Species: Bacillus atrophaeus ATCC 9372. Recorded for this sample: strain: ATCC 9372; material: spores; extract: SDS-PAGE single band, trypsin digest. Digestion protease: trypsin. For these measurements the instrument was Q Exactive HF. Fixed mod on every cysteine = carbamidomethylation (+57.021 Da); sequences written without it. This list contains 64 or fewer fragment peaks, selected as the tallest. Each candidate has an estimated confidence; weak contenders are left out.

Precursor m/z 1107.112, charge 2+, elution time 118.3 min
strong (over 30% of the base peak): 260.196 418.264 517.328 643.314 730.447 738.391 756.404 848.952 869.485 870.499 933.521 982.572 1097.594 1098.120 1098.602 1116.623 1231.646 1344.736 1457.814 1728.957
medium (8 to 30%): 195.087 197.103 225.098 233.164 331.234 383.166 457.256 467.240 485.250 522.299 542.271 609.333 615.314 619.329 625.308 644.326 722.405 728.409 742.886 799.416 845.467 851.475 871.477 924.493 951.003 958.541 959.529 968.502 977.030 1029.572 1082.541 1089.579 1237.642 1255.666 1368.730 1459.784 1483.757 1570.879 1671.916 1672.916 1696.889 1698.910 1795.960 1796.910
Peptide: IFSHGTLLLDSAIDNVVSALK
Posterior probability: 0.99
Formula: C100H165N25O31
Explained intensity: 84%
Backbone bonds with an ion: 17 of 20
Source protein: lipoate--protein ligase (BATR1942_02735, A0ABM5LUJ0)
Protein positions: 144-164
Neutral mass: 2212.209 Da
Peak assignments: 260.196 y2, 331.234 y3, 418.264 y4, 517.328 y5, 730.447 y7, 845.467 y8, 958.541 y9, 1116.623 y11, 1231.646 y12, 1344.736 y13, 1457.814 y14, 1570.879 y15, 1728.957 y17, 933.521 y18++, 977.030 y19++, 485.250 b4, 542.271 b5, 643.314 b6, 756.404 b7, 869.485 b8, 982.572 b9, 1097.594 b10, 1255.666 b12, 1368.730 b13, 1483.757 b14, 799.416 b15++, 1696.889 b16, 848.952 b16++, 1795.960 b17, 467.240 b4-H2O, 625.308 b6-H2O, 738.391 b7-H2O, 851.475 b8-H2O, 1237.642 b12-H2O, 619.329 b12-H2O++, 968.502 b19-H2O++, 233.164 a2, 457.256 a4, 728.409 a7, 1098.120 prec-H2O++, 1098.602 prec-NH3++, 195.087 internal HG, 197.103 internal SH-CO, 225.098 internal SH, 383.166 internal SHGT